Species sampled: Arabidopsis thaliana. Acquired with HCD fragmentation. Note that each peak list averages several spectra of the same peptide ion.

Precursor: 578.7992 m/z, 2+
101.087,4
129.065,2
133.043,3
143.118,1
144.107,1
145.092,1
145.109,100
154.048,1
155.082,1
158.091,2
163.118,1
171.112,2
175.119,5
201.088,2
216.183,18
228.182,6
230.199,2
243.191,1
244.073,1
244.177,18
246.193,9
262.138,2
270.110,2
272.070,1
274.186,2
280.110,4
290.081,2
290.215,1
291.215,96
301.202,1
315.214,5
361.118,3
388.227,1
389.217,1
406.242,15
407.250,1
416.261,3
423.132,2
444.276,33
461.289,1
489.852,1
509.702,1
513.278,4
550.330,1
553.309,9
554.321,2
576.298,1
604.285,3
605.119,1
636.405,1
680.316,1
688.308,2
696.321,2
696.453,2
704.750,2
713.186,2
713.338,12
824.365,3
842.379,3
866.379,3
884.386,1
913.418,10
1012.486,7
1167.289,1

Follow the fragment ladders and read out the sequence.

Precursor at m/z 578.7992 and 2+, hence neutral mass 1155.584 Da.

The y series goes from the C-terminus, and its starting value is water plus a proton (19.018):
y1 291.215: +272.197 = K(+144.10)
y2 406.242: +115.027 = D
y3 553.309: +147.067 = F
y ion 713.338: +160.029 = a gap that fits C + G (order open)
y ion 842.379: +129.041 = E
y ion 913.418: +71.039 = A
Gap from the last y ion to MH+: 243.17 = V with the terminal +144.10

Series: b; read from: N-terminus; start: a proton (1.007):
b1 244.177: +243.170 = V with the terminal +144.10
b2 315.214: +71.037 = A
b4 604.285: +289.071 = a gap that fits C + W (order open)
b6 866.379: +262.094 = a gap that fits D + F, or M + M (order open)
From the final b ion to the whole peptide (MH+ minus water): 272.20 = K(+144.10)

Sequence with mass gaps: (+144.10)-VAE<160.029>FDK(+144.10).

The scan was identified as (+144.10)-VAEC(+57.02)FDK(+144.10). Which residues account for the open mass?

- C(+57.02): calculated 160.031, observed 160.029
The whole peptide comes to 1155.584 Da, against 1155.584 measured.

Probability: 99%
Matched peaks:
m/z 145.109: intact tag
m/z 291.215: y1
m/z 216.183: a1
m/z 244.177: b1
m/z 406.242: y2
m/z 713.338: y4
m/z 913.418: y6
m/z 553.309: y3
m/z 315.214: b2
m/z 133.043: immonium C(cam)
m/z 416.261: a3
m/z 604.285: b4
m/z 824.365: y5-H2O
m/z 866.379: b6
m/z 361.118: int. AEC(+57.02)
m/z 842.379: y5
m/z 423.132: int. C(+57.02)FD
m/z 554.321: y3 iso1
m/z 201.088: int. AE
m/z 274.186: y1-NH3
m/z 290.081: int. EC(+57.02)
m/z 389.217: y2-NH3
m/z 576.298: a4
m/z 272.070: int. EC(+57.02)-H2O
m/z 407.250: y2 iso1
m/z 388.227: y2-H2O